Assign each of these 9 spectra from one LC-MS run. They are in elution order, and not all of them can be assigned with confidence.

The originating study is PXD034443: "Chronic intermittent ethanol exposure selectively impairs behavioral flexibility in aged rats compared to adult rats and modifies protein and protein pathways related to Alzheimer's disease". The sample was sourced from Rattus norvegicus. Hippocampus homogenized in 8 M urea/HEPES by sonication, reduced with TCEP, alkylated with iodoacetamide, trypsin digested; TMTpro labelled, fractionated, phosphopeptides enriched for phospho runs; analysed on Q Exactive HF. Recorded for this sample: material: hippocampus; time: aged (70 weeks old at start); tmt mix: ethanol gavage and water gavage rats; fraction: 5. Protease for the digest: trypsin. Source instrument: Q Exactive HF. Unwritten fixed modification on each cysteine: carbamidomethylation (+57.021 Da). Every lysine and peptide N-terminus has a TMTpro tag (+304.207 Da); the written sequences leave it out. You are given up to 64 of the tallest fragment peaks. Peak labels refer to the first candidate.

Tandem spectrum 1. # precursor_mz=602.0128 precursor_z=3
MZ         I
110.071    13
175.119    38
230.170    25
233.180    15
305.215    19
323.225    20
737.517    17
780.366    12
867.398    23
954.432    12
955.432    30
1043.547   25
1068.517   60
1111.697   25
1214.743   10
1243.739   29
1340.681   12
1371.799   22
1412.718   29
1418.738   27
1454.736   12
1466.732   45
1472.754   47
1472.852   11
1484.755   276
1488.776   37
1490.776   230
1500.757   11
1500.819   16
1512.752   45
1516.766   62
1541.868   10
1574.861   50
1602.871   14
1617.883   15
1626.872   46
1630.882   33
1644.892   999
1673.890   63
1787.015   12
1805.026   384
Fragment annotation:
* 175.119 = y1 +R
* 780.366 = y7
* 867.398 = y8 +S
* 954.432 = y9 +S
* 737.517 = b1 +K
* 1111.697 = b5
* 305.215 = intact tag
Hits:
  KLSSSMQTSAR (0.90)

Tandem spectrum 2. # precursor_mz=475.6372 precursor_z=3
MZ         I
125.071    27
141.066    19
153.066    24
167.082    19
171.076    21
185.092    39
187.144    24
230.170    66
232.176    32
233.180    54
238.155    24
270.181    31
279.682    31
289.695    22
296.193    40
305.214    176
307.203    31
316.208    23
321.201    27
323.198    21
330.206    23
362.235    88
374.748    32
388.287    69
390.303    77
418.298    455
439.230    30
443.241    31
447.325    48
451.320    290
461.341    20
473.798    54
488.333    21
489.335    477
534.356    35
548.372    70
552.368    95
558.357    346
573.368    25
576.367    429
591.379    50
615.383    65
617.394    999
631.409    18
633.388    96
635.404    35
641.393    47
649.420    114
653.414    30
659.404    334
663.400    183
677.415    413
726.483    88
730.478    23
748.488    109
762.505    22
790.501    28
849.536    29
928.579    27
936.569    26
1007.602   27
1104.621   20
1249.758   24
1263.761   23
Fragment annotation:
* 451.320 = y1 +K
* 552.368 = y2 +T
* 635.404 = y3 +T[Dehydrated]
* 748.488 = y4 +L
* 374.748 = y4 2+
* 849.536 = y5 +T
* 936.569 = y6 +S
* 1007.602 = y7 +A
* 418.298 = b1 +L
* 489.335 = b2 +A
* 576.367 = b3 +S
* 677.415 = b4 +T
* 790.501 = b5 +L
* 534.356 = y2-H2O
* 617.394 = y3-H2O
* 730.478 = y4-H2O
* 558.357 = b3-H2O
* 659.404 = b4-H2O
* 390.303 = a1
* 461.341 = a2
* 548.372 = a3
* 649.420 = a4
* 762.505 = a5
* 167.082 = int(T[Dehydrated]T-H2O)
* 185.092 = int(T[Dehydrated]T)
* 305.214 = intact tag
Hits:
  LASTLT[Dehydrated]TK (0.85)

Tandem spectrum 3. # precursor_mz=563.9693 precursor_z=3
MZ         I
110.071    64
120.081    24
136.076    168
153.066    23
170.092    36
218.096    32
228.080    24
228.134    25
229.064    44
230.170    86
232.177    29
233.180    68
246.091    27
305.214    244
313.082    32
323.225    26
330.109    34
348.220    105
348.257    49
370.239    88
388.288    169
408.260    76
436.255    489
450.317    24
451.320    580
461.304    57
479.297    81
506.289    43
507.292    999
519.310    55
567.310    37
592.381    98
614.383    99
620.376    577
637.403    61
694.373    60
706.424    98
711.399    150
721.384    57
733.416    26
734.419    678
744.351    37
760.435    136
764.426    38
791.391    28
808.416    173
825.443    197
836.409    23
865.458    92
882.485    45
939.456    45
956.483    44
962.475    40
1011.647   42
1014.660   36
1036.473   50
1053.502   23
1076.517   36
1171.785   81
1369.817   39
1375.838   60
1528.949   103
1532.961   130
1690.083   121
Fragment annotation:
* 451.320 = y1 +K
* 614.383 = y2 +Y
* 711.399 = y3 +N[Ammonia-loss]
* 825.443 = y4 +N
* 956.483 = y5 +M
* 436.255 = b1 +M
* 507.292 = b2 +A
* 620.376 = b3 +L
* 734.419 = b4 +N
* 865.458 = b5 +M
* 1076.517 = b7 +NN[Ammonia-loss]
* 694.373 = y3-NH3
* 808.416 = y4-NH3
* 939.456 = y5-NH3
* 1053.502 = y6-NH3
* 962.475 = b6-NH3
* 408.260 = a1
* 479.297 = a2
* 592.381 = a3
* 706.424 = a4
* 218.096 = int(NM-CO)
* 228.134 = int(LN)
* 246.091 = int(NM)
* 136.076 = Imm-Y
* 305.214 = intact tag
Hits:
  MALNMNN[Ammonia-loss]YK (0.70)

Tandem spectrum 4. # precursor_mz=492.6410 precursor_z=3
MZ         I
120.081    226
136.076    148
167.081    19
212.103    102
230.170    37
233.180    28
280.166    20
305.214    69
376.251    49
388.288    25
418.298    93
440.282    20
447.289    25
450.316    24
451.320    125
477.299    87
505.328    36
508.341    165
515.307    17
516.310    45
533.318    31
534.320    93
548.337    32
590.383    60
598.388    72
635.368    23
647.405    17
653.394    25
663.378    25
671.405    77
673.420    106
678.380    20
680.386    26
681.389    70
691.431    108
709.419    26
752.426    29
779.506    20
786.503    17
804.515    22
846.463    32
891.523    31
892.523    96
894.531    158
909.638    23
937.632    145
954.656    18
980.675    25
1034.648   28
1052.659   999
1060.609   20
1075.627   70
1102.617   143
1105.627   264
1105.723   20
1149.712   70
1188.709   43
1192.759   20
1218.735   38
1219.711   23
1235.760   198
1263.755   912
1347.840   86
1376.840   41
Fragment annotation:
* 451.320 = y1 +K
* 508.341 = y2 +G
* 671.405 = y3 +Y
* 376.251 = b1 +A
* 477.299 = b2 +T
* 590.383 = b3 +I
* 691.431 = b4 +T
* 804.515 = b5 +L
* 653.394 = y3-H2O
* 673.420 = b4-H2O
* 786.503 = b5-H2O
* 136.076 = Imm-Y
* 305.214 = intact tag
Hits:
  ATITLYGK at M+1 (0.99)

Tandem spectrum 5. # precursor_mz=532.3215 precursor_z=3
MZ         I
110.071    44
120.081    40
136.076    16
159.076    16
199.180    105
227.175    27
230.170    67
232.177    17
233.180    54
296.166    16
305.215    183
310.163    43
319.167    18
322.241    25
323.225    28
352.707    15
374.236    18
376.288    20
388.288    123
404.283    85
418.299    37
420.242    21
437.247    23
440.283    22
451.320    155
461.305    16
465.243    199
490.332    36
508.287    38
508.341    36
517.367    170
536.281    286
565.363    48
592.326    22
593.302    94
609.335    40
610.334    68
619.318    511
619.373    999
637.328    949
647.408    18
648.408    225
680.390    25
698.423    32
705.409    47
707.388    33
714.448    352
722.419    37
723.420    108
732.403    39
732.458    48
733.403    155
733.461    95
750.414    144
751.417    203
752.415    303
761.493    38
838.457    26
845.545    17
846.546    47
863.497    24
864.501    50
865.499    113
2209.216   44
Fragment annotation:
* 451.320 = y1 +K
* 508.341 = y2 +G
* 619.373 = y3 +Q[Ammonia-loss]
* 732.458 = y4 +L
* 845.545 = y5 +L
* 465.243 = b1 +C
* 536.281 = b2 +A
* 637.328 = b3 +T
* 750.414 = b4 +I
* 863.497 = b5 +L
* 490.332 = y2-H2O
* 714.448 = y4-H2O
* 619.318 = b3-H2O
* 732.403 = b4-H2O
* 437.247 = a1
* 508.287 = a2
* 609.335 = a3
* 722.419 = a4
* 199.180 = int(IL-CO)
* 227.175 = int(IL)
* 305.215 = intact tag
Hits:
  CATILLQ[Ammonia-loss]GK (0.75)

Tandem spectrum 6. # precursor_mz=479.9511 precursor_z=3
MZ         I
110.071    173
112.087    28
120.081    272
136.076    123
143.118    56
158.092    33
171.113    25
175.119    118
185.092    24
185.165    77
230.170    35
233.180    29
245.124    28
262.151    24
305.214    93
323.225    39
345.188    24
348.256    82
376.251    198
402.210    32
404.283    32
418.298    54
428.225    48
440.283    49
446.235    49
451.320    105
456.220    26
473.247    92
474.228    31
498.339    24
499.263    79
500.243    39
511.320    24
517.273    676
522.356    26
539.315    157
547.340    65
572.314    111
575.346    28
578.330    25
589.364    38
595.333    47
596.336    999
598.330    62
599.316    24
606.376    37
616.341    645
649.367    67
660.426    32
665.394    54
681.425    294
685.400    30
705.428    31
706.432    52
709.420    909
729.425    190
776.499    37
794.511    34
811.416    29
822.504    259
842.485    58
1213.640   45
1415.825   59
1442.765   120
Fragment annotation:
* 175.119 = y1 +R
* 262.151 = y2 +S
* 345.188 = y3 +T[Dehydrated]
* 446.235 = y4 +T
* 517.273 = y5 +A
* 616.341 = y6 +V
* 729.425 = y7 +L
* 376.251 = b1 +A
* 539.315 = b2 +Y
* 596.336 = b3 +G
* 709.420 = b4 +L
* 822.504 = b5 +L
* 158.092 = y1-NH3
* 245.124 = y2-NH3
* 428.225 = y4-H2O
* 499.263 = y5-H2O
* 500.243 = y5-NH3
* 598.330 = y6-H2O
* 599.316 = y6-NH3
* 578.330 = b3-H2O
* 348.256 = a1
* 511.320 = a2
* 681.425 = a4
* 794.511 = a5
* 143.118 = int(GL-CO)
* 171.113 = int(GL)
* 185.092 = int(TT[Dehydrated])
* 112.087 = Imm-R-NH3
* 136.076 = Imm-Y
* 305.214 = intact tag
Hits:
  AYGLLVATT[Dehydrated]SR (0.70)
  AYGLLVAT[Dehydrated]TSR (0.15)
Localization is not certain.

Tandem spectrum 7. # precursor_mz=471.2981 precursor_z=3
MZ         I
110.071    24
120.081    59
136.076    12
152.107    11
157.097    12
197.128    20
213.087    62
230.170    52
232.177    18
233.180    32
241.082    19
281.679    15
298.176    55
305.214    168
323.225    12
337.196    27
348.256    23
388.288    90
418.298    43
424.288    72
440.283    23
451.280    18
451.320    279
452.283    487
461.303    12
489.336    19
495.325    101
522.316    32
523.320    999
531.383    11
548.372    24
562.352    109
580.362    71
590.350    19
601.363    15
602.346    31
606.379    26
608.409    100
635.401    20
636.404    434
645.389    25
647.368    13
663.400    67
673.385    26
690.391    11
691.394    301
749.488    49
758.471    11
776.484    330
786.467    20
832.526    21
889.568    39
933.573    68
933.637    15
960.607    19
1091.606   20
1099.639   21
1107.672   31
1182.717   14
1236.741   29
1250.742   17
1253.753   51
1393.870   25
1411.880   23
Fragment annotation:
* 451.320 = y1 +K
* 580.362 = y2 +E
* 663.400 = y3 +T[Dehydrated]
* 776.484 = y4 +L
* 889.568 = y5 +I
* 960.607 = y6 +A
* 452.283 = b1 +F
* 523.320 = b2 +A
* 636.404 = b3 +I
* 749.488 = b4 +L
* 832.526 = b5 +T[Dehydrated]
* 562.352 = y2-H2O
* 281.679 = y2-H2O 2+
* 645.389 = y3-H2O
* 758.471 = y4-H2O
* 424.288 = a1
* 495.325 = a2
* 608.409 = a3
* 1411.880 = precursor
* 197.128 = int(LT[Dehydrated])
* 213.087 = int(T[Dehydrated]E)
* 120.081 = Imm-F
* 305.214 = intact tag
Hits:
  FAILT[Dehydrated]EK (0.85)

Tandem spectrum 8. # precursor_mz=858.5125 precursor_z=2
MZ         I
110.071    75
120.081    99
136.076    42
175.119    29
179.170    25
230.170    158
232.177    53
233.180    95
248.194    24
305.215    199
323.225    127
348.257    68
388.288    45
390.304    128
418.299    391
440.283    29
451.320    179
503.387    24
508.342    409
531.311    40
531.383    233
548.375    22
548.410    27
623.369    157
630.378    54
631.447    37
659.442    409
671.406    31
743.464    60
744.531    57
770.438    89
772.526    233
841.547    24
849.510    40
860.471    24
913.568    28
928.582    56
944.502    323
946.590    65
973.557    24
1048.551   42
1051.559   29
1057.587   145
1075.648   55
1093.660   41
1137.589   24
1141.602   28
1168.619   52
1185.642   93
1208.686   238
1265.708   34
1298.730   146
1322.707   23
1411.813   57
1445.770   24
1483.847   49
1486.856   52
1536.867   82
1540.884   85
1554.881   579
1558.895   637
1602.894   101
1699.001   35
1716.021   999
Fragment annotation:
* 451.320 = y1 +K
* 508.342 = y2 +G
* 623.369 = y3 +N[Deamidated]
* 770.438 = y4 +F
* 944.502 = y6 +SS
* 1057.587 = y7 +I
* 1185.642 = y8 +Q
* 1298.730 = y9 +L
* 418.299 = b1 +L
* 531.383 = b2 +L
* 659.442 = b3 +Q
* 772.526 = b4 +I
* 946.590 = b6 +SS
* 1093.660 = b7 +F
* 1208.686 = b8 +N[Deamidated]
* 1265.708 = b9 +G
* 1168.619 = y8-NH3
* 841.547 = b5-H2O
* 928.582 = b6-H2O
* 1075.648 = b7-H2O
* 390.304 = a1
* 503.387 = a2
* 631.447 = a3
* 744.531 = a4
* 849.510 = precursor-H2O 2+
* 1716.021 = precursor
* 120.081 = Imm-F
* 305.215 = intact tag
Hits:
  LLQISSFN[Deamidated]GK (0.99)

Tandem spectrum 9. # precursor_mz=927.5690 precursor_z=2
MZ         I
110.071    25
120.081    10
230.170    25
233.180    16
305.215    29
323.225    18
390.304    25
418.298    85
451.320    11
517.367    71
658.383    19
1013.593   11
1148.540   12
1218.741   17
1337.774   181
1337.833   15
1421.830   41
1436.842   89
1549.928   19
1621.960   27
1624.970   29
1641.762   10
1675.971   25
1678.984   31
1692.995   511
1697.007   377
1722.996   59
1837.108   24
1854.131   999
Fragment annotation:
* 451.320 = y1 +K
* 1013.593 = y6
* 1337.774 = y9 +PNI
* 1436.842 = y10 +V
* 418.298 = b1 +I
* 517.367 = b2 +V
* 1218.741 = b8
* 390.304 = a1
* 1854.131 = precursor
* 305.215 = intact tag
Hits:
  IVPNILLEQGK with a sodium ion in place of a proton (+21.982 Da); the site is not settled (0.90)